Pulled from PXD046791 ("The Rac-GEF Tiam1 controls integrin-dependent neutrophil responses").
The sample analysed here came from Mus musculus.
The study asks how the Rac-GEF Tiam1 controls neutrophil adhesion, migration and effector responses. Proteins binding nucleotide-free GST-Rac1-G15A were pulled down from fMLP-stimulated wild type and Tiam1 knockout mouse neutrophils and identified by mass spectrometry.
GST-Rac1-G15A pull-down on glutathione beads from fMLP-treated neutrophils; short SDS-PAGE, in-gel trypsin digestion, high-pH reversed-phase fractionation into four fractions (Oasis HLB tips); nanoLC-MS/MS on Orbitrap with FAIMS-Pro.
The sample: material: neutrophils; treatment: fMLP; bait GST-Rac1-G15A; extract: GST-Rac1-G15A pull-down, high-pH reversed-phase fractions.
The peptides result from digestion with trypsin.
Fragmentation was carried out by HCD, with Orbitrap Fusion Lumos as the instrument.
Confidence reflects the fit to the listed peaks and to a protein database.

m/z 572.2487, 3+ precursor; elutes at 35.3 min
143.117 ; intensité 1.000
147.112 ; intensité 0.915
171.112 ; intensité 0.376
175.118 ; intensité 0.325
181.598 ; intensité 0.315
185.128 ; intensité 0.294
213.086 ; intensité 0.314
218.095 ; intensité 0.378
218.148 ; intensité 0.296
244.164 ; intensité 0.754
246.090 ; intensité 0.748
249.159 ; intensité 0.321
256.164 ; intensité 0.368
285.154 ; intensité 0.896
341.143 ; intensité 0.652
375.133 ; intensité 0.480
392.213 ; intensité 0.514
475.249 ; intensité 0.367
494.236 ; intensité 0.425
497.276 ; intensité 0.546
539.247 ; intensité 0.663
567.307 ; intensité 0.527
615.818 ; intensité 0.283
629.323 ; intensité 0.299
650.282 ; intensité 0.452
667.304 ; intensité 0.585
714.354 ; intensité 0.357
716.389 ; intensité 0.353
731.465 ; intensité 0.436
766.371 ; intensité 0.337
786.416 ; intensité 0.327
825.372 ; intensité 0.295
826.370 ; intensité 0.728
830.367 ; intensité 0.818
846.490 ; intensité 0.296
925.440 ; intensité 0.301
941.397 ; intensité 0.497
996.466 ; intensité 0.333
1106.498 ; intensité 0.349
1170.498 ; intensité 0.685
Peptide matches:
  AVNMEPDQYQM[Oxidation]GSTK, secure, 99%
Modifications: oxidation on M11
Elemental formula: C70H111N19O27S2
Explained intensity: 50%
Backbone bonds with an ion: 9 of 14
From protein: Unconventional myosin-If (Myo1f, P70248)
Observed mass: 1713.724 Da
Stretches of unproven order: A1-V2, P6-Q8, G12-T14
What each peak is:
mz,ion
143.117,a2
147.112,y1
285.154,b3
830.367,y7
1170.498,y10
539.247,y5
341.143,internal-PDQ
667.304,y6
392.213,y4
941.397,y8-NH3
375.133,internal-NME
650.282,y11++
171.112,b2
475.249,y5-CH4SO
1106.498,y10-CH4SO
766.371,y7-CH4SO